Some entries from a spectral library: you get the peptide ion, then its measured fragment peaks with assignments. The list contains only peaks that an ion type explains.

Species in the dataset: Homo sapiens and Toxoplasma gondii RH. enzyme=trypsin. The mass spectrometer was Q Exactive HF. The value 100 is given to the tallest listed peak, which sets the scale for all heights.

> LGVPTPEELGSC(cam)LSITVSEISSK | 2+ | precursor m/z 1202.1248
171.113 2 b2
199.107 2 int PT
227.102 2 int PE
234.146 1 y2
270.181 1 b3
321.177 4 y3
356.146 8 int PEE
425.203 1 int PTPE
434.260 3 y4
469.228 6 int PEEL
526.253 3 int PEELG
554.244 4 int PTPEE
563.304 4 y5
650.335 23 y6
667.328 3 int PTPEEL
749.402 9 y7
832.445 3 y8-H2O
850.446 27 y8
959.957 4 y18-NH3 2+
963.529 13 y9
968.479 26 y18 2+
1050.570 35 y10
1067.521 5 y20 2+
1163.639 21 y11
1323.682 24 y12
1410.697 12 y13
1467.739 100 y14
1580.817 28 y15
1709.830 16 y16
1935.958 51 y18
Match confidence: confident

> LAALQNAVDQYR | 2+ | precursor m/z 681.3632
175.120 12 y1
185.129 9 b2
256.166 13 b3
466.241 14 y3
581.266 23 y4
662.322 81 y5-H2O
751.376 26 y6
865.422 100 y7
975.471 57 y8-H2O
993.480 73 y8
Match confidence: confident

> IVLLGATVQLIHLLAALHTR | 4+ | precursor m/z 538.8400
185.165 9 a2
199.181 6 int LL-CO
212.103 2 int GAT-H2O
213.161 9 b2
227.176 2 int LL
230.114 2 int GAT
242.149 1 int QL
276.168 2 y2
326.243 4 b3
329.181 3 int TVQ
516.311 9 y9 2+
597.350 9 y5
668.389 26 y6
684.914 22 y12-NH3 2+
693.421 12 y12 2+
781.472 54 y7
857.509 38 y16 2+
894.556 60 y8
1031.613 100 y9
1144.692 61 y10
Match confidence: confident